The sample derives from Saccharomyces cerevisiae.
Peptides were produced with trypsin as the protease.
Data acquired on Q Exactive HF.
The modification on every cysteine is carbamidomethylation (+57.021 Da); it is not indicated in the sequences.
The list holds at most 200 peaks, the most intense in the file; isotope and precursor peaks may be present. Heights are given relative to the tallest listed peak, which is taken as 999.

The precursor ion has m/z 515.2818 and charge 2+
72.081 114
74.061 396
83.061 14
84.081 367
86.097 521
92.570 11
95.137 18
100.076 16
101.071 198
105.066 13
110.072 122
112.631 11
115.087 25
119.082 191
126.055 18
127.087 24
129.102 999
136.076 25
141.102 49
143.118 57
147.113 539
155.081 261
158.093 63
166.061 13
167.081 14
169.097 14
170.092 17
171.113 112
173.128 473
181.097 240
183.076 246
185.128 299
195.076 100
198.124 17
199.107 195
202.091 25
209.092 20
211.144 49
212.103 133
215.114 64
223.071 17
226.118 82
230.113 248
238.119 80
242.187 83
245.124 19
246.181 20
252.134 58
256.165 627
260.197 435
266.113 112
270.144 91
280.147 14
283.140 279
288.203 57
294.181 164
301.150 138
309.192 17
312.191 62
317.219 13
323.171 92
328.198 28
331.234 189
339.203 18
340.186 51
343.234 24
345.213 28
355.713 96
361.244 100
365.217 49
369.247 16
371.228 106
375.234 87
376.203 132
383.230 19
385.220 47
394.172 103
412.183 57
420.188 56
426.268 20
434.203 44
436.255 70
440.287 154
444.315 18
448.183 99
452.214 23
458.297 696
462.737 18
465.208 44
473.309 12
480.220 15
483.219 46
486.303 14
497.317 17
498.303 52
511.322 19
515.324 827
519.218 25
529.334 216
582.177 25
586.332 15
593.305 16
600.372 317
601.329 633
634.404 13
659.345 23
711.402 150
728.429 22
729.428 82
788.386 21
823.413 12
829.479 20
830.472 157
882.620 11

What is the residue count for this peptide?
It contains 10 residues.

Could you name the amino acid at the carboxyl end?
Lysine (K).

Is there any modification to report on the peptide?
Modifications to report: none.

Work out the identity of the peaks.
{"147.113": "y1", "260.197": "y2", "361.244": "y3", "458.297": "y4", "529.334": "y5", "600.372": "y6", "728.429": "y7", "829.479": "y8", "129.102": "y1-H2O", "242.187": "y2-H2O", "343.234": "y3-H2O", "440.287": "y4-H2O", "511.322": "y5-H2O", "256.165": "y5-H2O^2", "711.402": "y7-NH3", "355.713": "y7-H2O^2", "183.076": "b2-H2O", "412.183": "b4-H2O", "483.219": "b5-H2O", "252.134": "int. APT-H2O", "270.144": "int. APT", "283.140": "int. ATQ-H2O", "294.181": "int. PTI-H2O", "301.150": "int. ATQ", "312.191": "int. PTI", "383.230": "int. APTI", "74.061": "imm(T)", "84.081": "imm(K-NH3)", "86.097": "imm(L/I)", "101.071": "imm(Q)"}

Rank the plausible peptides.
#1 EATQAAPTIK	0.99